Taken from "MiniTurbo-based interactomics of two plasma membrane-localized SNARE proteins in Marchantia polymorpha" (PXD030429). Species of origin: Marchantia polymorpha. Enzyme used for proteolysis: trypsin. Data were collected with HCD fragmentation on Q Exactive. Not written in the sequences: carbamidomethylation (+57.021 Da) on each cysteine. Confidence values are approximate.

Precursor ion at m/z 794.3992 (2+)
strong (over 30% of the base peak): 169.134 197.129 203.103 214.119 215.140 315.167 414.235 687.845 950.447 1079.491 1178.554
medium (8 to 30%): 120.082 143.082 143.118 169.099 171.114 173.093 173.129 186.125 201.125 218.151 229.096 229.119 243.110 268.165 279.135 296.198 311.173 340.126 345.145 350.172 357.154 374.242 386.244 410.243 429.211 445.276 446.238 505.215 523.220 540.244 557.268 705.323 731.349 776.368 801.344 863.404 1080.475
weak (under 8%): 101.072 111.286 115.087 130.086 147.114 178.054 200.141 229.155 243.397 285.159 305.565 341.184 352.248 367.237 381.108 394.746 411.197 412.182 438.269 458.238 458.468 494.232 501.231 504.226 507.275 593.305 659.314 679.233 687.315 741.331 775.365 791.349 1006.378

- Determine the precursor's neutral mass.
  Using (m/z − 1.00728) × 2, the mass is 1586.784 Da.

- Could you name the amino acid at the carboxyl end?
  It is lysine (K).

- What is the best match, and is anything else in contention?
  AAAPVVESSSDEAGVAK (very high, 99%)

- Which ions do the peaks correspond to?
  115.087	a2
130.086	y1-NH3
143.082	b2
147.114	y1
186.125	a3
200.141	y2-H2O
201.125	y2-NH3
214.119	b3
218.151	y2
268.165	internal-APV
296.198	internal-PVV
311.173	b4
367.237	internal-APVV
374.242	y4
410.243	b5
445.276	y5
540.244	y11++
687.845	y14++
776.368	y8
863.404	y9
950.447	y10
1079.491	y11
1178.554	y12

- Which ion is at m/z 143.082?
  m/z 143.082 = b2; the first 2 residues (AA), charge 1+.